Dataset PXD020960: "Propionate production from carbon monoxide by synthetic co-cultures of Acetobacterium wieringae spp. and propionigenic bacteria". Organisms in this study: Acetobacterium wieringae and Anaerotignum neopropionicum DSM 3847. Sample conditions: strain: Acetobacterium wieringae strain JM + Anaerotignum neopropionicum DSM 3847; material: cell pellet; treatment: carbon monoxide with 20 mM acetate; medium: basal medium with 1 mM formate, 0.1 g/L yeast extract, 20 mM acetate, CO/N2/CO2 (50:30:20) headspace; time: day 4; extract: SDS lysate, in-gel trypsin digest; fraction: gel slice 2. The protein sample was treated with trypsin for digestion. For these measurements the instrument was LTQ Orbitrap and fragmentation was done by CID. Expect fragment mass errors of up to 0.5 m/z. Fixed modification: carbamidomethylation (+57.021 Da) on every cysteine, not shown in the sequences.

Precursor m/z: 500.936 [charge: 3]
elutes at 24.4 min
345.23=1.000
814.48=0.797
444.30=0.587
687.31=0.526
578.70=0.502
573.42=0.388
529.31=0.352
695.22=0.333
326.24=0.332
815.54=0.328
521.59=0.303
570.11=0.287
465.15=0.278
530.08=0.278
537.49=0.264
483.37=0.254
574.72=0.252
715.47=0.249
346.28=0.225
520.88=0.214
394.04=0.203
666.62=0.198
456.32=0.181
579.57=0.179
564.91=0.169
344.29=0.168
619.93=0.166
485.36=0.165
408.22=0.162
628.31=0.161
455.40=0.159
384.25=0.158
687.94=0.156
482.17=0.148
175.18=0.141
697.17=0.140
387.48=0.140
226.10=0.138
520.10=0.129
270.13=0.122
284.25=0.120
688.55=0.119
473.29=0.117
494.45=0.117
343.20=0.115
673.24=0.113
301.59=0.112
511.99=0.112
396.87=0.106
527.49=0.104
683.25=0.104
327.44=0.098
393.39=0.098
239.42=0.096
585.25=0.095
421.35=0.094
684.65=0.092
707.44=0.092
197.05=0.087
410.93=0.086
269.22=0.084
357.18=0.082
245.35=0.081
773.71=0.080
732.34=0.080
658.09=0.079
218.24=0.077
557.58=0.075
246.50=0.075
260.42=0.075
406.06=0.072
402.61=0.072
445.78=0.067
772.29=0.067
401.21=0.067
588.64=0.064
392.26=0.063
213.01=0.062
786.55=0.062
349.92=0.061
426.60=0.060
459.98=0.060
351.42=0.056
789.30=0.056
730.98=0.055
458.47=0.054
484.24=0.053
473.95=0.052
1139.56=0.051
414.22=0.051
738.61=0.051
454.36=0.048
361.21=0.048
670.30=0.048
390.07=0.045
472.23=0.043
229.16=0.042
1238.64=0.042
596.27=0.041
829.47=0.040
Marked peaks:
y1: 175.18
y2-NH3: 229.16
y6^2+: 344.29
y3: 345.23
y7^2+: 394.04
y4: 444.30
a4: 485.36
b9^2+: 529.31
y5: 573.42
b10^2+: 578.70
b5 or b11^2+: 628.31
y6: 687.31
b6: 715.47
y7: 786.55
b7: 814.48
b7 iso1: 815.54
b10-NH3: 1139.56
b11-NH3: 1238.64
Potential peptides:
1. LGRWDSVNEVVAR [99%]
Calculated monoisotopic mass: 1499.7845 Da; Explained intensity: 37%; Cleavages seen: 6 of 12; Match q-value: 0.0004; Precursor neutral mass: 1499.786 Da